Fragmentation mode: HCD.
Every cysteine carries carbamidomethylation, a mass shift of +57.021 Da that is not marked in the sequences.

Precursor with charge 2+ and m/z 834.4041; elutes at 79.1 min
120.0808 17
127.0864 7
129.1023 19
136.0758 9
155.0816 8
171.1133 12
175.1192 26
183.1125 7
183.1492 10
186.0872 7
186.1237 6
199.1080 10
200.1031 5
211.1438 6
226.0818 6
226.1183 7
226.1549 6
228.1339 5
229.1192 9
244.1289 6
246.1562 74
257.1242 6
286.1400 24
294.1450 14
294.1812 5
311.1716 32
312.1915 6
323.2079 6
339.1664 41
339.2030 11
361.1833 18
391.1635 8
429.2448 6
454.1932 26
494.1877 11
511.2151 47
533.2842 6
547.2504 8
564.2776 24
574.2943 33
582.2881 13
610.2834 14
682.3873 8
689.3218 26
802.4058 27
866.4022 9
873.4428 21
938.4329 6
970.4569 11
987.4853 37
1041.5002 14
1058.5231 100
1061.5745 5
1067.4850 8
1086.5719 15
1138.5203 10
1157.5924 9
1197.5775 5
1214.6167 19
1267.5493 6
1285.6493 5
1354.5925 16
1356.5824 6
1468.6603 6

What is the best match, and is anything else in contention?
[Gln->pyro-Glu]-QNLDGVANALDNVDAR (prob. 99%)

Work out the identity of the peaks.
175.1192 y1
246.1562 y2
361.1833 y3
574.2943 y5
689.3218 y6
802.4058 y7
873.4428 y8
987.4853 y9
1058.5231 y10
1157.5924 y11
1214.6167 y12
226.0818 b2
339.1664 b3
454.1932 b4
511.2151 b5
610.2834 b6
866.4022 b9
970.4569 y9-NH3
1041.5002 y10-NH3
1197.5775 y12-NH3
494.1877 b5-NH3
311.1716 a3
582.2881 a6
171.1133 internal-VA
186.0872 internal-AN
228.1339 internal-NL
229.1192 internal-LD
257.1242 internal-ANA
286.1400 internal-LDG

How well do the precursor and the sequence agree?
Using the theoretical m/z of 834.4028, one obtains an error of +1.5 ppm.

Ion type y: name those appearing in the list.
y1, y2, y3, y5, y6, y7, y8, y9, y10, y11 and y12.

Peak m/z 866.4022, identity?
The signal at m/z 866.4022 corresponds to b9, namely the first 9 residues (QNLDGVANA), charge 1+.